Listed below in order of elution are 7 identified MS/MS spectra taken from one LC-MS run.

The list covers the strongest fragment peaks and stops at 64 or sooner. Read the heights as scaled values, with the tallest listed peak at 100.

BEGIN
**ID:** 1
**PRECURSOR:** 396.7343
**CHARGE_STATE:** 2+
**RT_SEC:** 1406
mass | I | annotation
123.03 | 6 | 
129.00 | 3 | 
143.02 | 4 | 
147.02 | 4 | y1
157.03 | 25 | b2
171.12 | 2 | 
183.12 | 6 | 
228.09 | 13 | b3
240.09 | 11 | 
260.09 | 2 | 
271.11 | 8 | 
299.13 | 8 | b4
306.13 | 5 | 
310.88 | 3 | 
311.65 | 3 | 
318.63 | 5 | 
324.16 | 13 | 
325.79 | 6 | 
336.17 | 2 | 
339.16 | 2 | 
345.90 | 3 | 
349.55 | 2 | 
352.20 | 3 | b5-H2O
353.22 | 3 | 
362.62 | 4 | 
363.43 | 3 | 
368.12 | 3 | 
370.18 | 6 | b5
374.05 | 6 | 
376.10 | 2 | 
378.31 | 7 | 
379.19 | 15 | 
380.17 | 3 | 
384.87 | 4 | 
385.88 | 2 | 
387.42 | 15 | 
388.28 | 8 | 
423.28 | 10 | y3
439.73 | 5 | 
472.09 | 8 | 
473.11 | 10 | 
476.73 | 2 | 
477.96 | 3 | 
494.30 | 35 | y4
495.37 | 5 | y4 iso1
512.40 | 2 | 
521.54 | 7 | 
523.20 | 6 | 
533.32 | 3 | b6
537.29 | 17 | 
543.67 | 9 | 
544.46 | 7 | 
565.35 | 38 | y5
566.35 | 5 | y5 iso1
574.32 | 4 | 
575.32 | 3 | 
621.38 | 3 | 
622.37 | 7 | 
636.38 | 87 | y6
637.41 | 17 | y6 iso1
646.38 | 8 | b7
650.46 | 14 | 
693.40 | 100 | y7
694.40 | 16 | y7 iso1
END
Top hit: VGAAAYLK, probability 99%
Modified residues: none
Calculated mass: 791.4541 Da
Error: -0.1 ppm
Measured neutral mass: 791.454 Da
Order not shown by the fragments: none

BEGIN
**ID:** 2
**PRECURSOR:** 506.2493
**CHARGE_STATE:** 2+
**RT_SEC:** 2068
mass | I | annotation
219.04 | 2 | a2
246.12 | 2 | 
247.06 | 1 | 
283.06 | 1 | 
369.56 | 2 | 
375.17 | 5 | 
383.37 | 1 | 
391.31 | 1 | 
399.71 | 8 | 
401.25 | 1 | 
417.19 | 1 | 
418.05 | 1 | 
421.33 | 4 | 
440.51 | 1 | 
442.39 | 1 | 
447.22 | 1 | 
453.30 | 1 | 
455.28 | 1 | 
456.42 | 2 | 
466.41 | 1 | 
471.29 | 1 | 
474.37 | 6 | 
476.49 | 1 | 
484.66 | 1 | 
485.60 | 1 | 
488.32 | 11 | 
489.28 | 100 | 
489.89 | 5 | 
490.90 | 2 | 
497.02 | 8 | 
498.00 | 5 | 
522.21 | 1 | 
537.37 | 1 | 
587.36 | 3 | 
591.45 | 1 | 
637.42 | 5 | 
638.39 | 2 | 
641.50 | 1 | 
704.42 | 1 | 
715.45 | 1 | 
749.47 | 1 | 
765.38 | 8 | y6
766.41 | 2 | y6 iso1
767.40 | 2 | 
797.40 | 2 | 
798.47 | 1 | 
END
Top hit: M(ox)VQDFSLR, probability 90%
Modified residues: oxidation on M1
Calculated mass: 1010.4855 Da
Error: -1.5 ppm
Measured neutral mass: 1010.484 Da
Order not shown by the fragments: M1-V2, Q3-R8

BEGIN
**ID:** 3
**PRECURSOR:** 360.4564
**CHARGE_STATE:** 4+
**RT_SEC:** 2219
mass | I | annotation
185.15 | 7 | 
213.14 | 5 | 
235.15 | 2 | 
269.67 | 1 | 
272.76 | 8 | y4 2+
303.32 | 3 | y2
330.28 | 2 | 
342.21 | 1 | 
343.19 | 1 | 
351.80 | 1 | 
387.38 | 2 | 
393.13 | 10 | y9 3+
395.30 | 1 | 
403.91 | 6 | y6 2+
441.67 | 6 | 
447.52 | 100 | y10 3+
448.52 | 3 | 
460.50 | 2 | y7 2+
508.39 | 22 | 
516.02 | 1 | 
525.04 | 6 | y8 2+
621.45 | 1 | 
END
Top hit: VYKELFDIQKR, probability 99%
Modified residues: none
Calculated mass: 1437.7980 Da
Error: -1.0 ppm
Measured neutral mass: 1437.796 Da
Order not shown by the fragments: F6-D7, I8-Q9, K10-R11

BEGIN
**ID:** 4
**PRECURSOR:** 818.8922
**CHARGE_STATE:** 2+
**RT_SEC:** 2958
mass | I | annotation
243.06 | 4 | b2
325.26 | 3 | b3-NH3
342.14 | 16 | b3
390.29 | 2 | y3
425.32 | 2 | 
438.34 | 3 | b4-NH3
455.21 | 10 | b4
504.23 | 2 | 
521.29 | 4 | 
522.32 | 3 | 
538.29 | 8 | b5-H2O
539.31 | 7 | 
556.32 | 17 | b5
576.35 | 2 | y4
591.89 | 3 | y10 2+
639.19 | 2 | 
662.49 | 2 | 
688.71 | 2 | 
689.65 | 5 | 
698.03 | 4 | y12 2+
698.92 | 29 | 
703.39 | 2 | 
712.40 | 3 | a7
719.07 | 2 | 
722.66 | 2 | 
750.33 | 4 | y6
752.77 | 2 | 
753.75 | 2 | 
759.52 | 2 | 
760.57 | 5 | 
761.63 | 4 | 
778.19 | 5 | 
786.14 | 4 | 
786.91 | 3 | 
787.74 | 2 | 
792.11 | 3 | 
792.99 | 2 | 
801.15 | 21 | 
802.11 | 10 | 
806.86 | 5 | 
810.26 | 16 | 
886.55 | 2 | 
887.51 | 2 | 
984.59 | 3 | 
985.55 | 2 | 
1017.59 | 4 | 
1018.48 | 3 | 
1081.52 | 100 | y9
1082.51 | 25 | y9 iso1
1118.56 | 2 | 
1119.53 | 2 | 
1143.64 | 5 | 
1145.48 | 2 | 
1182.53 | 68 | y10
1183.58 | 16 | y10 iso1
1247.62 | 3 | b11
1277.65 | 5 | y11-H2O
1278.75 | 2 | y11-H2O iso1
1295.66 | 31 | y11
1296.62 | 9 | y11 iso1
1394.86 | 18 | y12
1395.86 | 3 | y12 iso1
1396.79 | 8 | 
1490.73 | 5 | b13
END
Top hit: NQVLTPSM(ox)SSWGWK, probability 99%
Modified residues: oxidation on M8
Calculated mass: 1635.7715 Da
Error: -1.0 ppm
Measured neutral mass: 1635.770 Da
Order not shown by the fragments: N1-Q2, P6-M8, G12-W13

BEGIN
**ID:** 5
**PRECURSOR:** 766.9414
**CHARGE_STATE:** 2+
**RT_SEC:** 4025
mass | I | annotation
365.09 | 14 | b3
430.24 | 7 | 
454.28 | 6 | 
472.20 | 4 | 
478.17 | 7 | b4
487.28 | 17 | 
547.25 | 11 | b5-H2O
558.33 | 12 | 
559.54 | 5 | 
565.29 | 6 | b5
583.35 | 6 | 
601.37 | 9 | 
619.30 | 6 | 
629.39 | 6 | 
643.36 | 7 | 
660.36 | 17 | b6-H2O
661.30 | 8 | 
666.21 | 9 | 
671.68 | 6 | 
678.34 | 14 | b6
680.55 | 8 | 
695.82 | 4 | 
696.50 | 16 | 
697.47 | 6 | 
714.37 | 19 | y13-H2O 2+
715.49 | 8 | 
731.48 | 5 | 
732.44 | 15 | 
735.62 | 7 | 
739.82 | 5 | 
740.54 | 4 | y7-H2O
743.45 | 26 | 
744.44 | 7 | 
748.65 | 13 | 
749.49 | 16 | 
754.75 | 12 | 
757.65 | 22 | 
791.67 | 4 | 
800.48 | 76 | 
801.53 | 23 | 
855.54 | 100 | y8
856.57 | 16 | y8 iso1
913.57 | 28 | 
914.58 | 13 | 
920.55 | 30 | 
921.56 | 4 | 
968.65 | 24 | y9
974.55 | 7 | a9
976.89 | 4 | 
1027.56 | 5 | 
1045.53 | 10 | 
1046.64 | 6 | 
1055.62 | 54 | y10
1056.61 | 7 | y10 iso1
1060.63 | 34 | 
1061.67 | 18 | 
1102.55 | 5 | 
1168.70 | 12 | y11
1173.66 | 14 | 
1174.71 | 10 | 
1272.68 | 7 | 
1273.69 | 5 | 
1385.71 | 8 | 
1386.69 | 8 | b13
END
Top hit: SNYLSLPVQLALSK, probability 90%; TASVLFLGNAAGGLLK via the M+1 peak, probability 5%
The evidence is split between these peptides.
Modified residues: none
Calculated mass: 1531.8610 Da
Error: +4.7 ppm
Measured neutral mass: 1531.868 Da
Order not shown by the fragments: S1-Y3, P7-S13

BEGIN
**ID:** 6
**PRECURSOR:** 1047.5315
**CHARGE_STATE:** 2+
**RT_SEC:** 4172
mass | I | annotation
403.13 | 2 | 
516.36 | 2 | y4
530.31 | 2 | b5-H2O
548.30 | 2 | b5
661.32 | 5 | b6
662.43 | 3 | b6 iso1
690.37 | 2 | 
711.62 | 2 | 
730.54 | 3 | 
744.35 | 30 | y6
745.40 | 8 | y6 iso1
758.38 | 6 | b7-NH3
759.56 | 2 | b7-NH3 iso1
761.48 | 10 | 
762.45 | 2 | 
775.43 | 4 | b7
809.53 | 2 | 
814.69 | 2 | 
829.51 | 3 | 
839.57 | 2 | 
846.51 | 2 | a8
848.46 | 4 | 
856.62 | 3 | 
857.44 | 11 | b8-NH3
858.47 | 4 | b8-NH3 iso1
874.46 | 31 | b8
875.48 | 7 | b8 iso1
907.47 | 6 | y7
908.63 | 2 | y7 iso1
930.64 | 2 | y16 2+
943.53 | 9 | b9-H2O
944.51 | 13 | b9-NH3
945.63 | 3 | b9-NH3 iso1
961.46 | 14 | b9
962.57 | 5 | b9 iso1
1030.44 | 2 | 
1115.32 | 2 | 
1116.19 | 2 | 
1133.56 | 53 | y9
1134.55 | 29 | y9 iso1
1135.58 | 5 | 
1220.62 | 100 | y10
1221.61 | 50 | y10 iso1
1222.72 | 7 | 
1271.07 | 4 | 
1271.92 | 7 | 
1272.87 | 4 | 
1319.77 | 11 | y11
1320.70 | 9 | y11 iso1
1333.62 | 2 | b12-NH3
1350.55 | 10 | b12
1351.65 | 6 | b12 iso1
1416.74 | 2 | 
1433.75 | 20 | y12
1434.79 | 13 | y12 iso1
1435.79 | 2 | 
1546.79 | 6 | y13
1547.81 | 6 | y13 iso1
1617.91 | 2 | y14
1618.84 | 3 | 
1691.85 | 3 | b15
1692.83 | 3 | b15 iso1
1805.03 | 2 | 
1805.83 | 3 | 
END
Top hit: YALEAINVSPEYPMLIDR, probability 99%
Modified residues: none
Calculated mass: 2093.0503 Da
Error: -0.9 ppm
Measured neutral mass: 2093.048 Da
Order not shown by the fragments: Y1-A2, L3-E4, P10-E11, P13-M14, I16-R18

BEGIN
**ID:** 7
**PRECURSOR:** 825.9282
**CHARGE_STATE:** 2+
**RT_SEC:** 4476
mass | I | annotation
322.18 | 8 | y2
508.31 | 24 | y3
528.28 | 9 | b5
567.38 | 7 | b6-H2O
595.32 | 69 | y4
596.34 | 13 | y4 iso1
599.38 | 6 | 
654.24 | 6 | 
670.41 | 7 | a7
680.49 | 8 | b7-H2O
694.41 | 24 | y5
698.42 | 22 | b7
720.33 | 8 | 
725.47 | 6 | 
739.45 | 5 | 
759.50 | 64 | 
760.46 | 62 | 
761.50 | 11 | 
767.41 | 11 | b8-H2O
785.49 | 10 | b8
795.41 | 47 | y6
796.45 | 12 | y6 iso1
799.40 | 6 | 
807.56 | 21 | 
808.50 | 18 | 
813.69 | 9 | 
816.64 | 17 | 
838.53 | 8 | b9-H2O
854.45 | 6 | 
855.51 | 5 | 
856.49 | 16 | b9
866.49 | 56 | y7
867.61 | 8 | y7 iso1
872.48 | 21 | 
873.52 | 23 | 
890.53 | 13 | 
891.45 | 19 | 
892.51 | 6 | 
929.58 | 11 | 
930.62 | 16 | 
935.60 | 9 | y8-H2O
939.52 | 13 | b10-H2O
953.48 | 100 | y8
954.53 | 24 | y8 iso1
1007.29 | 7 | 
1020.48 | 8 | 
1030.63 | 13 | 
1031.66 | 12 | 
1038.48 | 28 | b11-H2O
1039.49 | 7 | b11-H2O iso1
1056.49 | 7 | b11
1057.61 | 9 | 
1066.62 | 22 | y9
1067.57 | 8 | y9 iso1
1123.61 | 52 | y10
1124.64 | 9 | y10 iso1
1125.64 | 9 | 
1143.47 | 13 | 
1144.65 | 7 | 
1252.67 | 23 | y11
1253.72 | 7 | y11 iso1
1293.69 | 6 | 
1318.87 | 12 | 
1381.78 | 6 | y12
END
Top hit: VGLEEGLSATVSWFR, probability 99%
Modified residues: none
Calculated mass: 1649.8413 Da
Error: +0.3 ppm
Measured neutral mass: 1649.842 Da
Order not shown by the fragments: V1-L3, F14-R15

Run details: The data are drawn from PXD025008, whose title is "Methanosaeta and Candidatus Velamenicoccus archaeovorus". Metaproteomics of a methanogenic limonene-degrading enrichment culture containing Methanosaeta and the Omnitrophica (OP3) epibiont Candidatus Velamenicoccus archaeovorus, to study its predatory metabolism. Two replicate cultures were split by differential centrifugation into three cell fractions (10kS cells, 100S aggregates, 100S cells), each separated by SDS-PAGE into 10 gel slices. Sample details: run type: fraction series; organism: Methanosaeta and Candidatus Velamenicoccus archaeovorus (enrichment culture); material: cells; medium: methanogenic medium with limonene as carbon source; extract: 10 000 S pellet (10kS cells); fraction: gel slice 01. Cleaved with trypsin. The instrument in this experiment was LTQ Orbitrap Velos; ions were fragmented by CID. Fragment m/z values are accurate only to about 0.5.